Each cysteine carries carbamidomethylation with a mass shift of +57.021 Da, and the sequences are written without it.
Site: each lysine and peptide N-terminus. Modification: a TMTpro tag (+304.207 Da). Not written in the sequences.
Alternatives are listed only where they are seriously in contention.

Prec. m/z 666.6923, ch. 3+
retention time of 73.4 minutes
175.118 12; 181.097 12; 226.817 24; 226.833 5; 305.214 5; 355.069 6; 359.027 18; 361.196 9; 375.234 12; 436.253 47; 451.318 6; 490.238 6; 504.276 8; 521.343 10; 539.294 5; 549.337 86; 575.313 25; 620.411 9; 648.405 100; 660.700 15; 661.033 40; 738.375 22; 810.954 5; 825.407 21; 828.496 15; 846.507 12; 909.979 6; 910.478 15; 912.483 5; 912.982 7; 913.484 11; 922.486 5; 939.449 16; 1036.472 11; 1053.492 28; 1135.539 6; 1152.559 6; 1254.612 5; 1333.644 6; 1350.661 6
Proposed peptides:
1) MIVPTVNNSYAESLR (99%)
Mods: only the fixed ones
Error: -1.3 ppm
Bonds covered: 12 of 14
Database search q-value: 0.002
Protein match: Enolase (eno, Q6MPQ2)
Species: Bdellovibrio bacteriovorus
Neutral mass: 1997.055 Da
Cleavage: one end was not made by the enzyme
Annotated peaks: 175.118 (y1) | 375.234 (y3) | 504.276 (y4) | 575.313 (y5) | 738.375 (y6) | 825.407 (y7) | 939.449 (y8) | 1053.492 (y9) | 1152.559 (y10) | 1350.661 (y12) | 436.253 (b1) | 549.337 (b2) | 648.405 (b3) | 846.507 (b5) | 1036.472 (y9-NH3) | 1135.539 (y10-NH3) | 1333.644 (y12-NH3) | 828.496 (b5-H2O) | 521.343 (a2) | 620.411 (a3) | 305.214 (whole tag)

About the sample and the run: Proteolytic enzyme: trypsin. Instrument | Orbitrap Fusion Lumos.